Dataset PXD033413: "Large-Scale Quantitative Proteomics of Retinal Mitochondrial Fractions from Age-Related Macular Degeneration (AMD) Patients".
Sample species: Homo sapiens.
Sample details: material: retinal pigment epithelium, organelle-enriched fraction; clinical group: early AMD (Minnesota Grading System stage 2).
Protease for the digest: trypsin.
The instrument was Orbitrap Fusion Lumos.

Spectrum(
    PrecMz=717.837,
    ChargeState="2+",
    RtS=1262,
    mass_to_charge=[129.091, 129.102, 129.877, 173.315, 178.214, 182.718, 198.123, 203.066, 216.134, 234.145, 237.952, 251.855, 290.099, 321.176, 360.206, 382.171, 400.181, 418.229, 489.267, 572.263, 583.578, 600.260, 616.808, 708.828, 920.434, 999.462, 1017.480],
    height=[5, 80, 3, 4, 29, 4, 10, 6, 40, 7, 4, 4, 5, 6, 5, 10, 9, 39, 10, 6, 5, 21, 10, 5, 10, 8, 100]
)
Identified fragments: 1017.480 -> y11, 129.102 -> y1-H2O, 216.134 -> y2-H2O, 418.229 -> y4, 616.808 -> y13++, 489.267 -> y5, 920.434 -> y10, 400.181 -> b4-H2O, 999.462 -> y11-H2O, 234.145 -> y2, 203.066 -> b2, 321.176 -> y3, 572.263 -> b6, 290.099 -> b3, 708.828 -> precursor-H2O++
Rank 1: SDSKPGSSEAAPSSK
Probability: 99%
PTMs: none
Molecular formula: C57H95N17O26
Intensity explained: 77%
Protein: Brain acid soluble protein 1 (BASP1, P80723)
Residues: 170-184
Taxon: Homo sapiens